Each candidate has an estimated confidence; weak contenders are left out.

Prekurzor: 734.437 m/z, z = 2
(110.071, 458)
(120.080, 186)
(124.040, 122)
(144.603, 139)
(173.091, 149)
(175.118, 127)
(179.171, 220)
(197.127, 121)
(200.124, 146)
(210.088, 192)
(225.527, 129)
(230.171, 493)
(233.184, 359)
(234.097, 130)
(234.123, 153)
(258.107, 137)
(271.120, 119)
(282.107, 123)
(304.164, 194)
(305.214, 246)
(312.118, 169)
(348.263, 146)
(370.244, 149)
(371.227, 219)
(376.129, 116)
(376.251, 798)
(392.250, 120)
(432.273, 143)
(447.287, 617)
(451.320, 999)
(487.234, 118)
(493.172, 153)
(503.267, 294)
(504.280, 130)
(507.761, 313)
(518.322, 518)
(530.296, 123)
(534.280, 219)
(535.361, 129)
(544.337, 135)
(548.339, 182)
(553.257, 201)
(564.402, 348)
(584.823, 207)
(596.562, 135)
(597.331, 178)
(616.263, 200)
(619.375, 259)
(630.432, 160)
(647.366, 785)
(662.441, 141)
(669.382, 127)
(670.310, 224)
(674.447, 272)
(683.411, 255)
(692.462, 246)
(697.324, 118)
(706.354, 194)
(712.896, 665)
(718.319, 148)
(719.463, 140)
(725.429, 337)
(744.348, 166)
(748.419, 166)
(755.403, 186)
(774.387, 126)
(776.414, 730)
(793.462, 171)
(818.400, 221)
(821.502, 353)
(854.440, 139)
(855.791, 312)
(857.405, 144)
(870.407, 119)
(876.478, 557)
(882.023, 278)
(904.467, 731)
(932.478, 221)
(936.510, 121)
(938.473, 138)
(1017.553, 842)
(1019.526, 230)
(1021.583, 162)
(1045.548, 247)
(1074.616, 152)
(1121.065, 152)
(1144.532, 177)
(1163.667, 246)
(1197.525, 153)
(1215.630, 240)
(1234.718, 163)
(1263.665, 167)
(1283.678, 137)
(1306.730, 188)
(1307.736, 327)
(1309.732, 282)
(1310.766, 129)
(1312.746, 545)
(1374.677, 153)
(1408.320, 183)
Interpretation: [+304.2071]-AAAEEQIK[+304.2071]
Confidence: very high, 99%
Not ruled out: nothing close
Elemental formula: C52[13C]14H112N12[15N]4O20; Calculated monoisotopic mass: 1466.8590 Da; Cleavages seen: 7 of 7; From protein: Importin-9 (IPO9, Q96P70); Species: Homo sapiens; Precursor neutral mass: 1466.859 Da; Order not fixed by the main ion series: none
Assignments:
- y1 +K[+304.2071], 451.320
- y2 +I, 564.402
- y3 +Q, 692.462
- y4 +E, 821.502
- y6 +AE, 1021.583
- b1 +[+304.2071]-A, 376.251
- b2 +A, 447.287
- b3 +A, 518.322
- b4 +E, 647.366
- b5 +E, 776.414
- b6 +Q, 904.467
- b7 +I, 1017.553
- y3-H2O, 674.447
- y7-H2O, 1074.616
- a4, 619.375
- a5, 748.419
- a6, 876.478
- precursor-H2O++, 725.429
- tag ion, 305.214

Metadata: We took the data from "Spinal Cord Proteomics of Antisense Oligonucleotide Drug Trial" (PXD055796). The biological source of the sample is Homo sapiens. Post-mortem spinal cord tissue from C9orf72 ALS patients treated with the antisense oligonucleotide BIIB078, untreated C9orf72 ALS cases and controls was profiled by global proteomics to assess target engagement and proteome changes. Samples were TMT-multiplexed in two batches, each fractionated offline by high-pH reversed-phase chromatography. The sample: run type: fraction series; material: spinal cord tissue; extract: high-pH reversed-phase peptide fraction; fraction: 60. Digestion: trypsin. Setup: Orbitrap Astral, HCD.